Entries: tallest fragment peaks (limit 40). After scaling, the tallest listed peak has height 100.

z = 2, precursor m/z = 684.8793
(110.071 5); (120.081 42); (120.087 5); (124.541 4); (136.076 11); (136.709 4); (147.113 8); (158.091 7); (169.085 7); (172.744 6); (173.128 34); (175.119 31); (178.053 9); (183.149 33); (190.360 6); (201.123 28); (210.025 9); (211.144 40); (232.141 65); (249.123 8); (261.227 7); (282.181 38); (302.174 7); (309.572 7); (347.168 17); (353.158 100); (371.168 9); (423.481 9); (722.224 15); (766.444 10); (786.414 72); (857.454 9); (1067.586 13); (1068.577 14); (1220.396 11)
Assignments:
ion	m/z
y(1)	175.12
y(2)	232.14
y(3)	347.17
y(8)	786.41
y(9)	857.45
y(11)	1067.59
b(2)	201.12
b(3)	302.17
y(1)-17	158.09
a(2)	173.13
internal PL-28	183.15
internal PL	211.14
internal PLA	282.18
What it could be:
- SLTPLAPASAIN[Deamidated]GR | confident, 99%
Modifications: deamidation on N12
Matched intensity: 56%
Bond coverage: 7 of 13
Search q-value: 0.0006
Precursor neutral mass: 1367.744 Da
Order not fixed by the main ion series: S1-L2, P4-L5, P7-I11

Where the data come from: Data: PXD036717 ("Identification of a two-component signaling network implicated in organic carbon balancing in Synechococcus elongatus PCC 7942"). Sample source (organism): Synechococcus elongatus PCC 7942 = FACHB-805. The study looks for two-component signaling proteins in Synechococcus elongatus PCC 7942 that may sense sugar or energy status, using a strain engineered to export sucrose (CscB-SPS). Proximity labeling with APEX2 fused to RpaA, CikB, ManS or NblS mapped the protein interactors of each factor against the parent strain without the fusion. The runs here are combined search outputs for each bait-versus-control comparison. Sample conditions: strain: PCC 7942; material: cells; genotype: sucrose export strain (CscB-SPS); extract: streptavidin-enriched biotinylated proteins; comparison: ManS-APEX2 bait versus parent strain without fusion. Proteins were digested with trypsin. Measured on Q Exactive. Fragment m/z values are singly charged equivalents where a charge could be assigned, and as recorded otherwise.